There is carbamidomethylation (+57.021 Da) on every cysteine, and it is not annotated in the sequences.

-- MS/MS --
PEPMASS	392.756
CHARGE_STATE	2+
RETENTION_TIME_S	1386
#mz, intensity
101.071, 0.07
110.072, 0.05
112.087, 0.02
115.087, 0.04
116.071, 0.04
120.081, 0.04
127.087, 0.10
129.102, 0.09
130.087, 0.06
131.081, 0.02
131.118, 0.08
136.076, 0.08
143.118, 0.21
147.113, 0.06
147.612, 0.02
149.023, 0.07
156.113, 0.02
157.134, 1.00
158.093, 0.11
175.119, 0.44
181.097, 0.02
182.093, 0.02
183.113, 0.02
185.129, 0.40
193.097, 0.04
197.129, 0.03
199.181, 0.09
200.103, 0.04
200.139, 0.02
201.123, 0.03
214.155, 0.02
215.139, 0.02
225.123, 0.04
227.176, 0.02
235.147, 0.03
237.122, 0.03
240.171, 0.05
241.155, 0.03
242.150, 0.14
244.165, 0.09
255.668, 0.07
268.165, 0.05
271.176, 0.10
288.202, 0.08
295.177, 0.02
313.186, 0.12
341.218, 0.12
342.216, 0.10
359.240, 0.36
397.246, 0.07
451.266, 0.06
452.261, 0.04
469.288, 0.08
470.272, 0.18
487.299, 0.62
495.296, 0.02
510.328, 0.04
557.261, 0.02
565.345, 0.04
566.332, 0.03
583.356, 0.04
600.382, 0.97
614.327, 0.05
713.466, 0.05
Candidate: ALLQALR (99%)
Elemental formula: C35H65N11O9
Calculated monoisotopic mass: 783.4967 Da
Explained intensity: 71%
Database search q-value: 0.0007
Order not shown by the fragments: none
Interpreted peaks: a(2) 157.134, y(5) 600.382, y(4) 487.299, y(1) 175.119, b(2) 185.129, y(3) 359.240, y(4)-17 470.272, LQ internal 242.150, LQA internal 313.186, y(1)-17 158.093, y(2)-17 271.176, y(3)-17 342.216, LL-28 internal 199.181, y(4)-18 469.288, y(2) 288.202, Imm-Q 101.071, y(6) 713.466, y(5)-17 583.356, QA internal 200.103, Imm-R-17 112.087, LL internal 227.176, LQ-28 internal 214.155

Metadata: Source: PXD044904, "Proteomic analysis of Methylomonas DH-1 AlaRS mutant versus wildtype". Sample source (organism): Methylomonas sp. Digested with trypsin. Tandem mass spectra were obtained on Q Exactive Plus by means of HCD fragmentation.